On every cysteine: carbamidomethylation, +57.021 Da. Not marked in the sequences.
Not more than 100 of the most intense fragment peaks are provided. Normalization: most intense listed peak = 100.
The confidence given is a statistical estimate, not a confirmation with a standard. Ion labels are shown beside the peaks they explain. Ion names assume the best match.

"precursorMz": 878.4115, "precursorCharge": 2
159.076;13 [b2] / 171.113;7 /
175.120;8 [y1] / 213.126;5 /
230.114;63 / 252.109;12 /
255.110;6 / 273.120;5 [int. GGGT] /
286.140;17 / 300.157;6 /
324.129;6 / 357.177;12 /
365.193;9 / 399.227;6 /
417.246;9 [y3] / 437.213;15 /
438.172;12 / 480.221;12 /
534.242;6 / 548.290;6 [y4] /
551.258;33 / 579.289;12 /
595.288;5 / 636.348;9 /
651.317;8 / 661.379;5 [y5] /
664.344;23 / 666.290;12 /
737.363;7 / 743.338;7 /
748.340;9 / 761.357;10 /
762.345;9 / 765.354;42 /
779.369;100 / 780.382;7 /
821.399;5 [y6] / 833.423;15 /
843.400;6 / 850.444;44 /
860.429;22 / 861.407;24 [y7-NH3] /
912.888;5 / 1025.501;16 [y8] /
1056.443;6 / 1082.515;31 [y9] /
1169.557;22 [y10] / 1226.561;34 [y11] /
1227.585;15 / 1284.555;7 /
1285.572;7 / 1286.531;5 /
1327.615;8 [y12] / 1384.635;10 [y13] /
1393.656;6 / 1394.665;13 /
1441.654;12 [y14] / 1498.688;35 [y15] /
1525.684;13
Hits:
1) SAVGGGTGSGFGCLMLER (prob. 0.99)
Mods: only the fixed ones
Mass error: +0.3 ppm
Observed mass: 1754.808 Da

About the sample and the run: Peptides were generated by digestion with trypsin. Precursors were fragmented using HCD.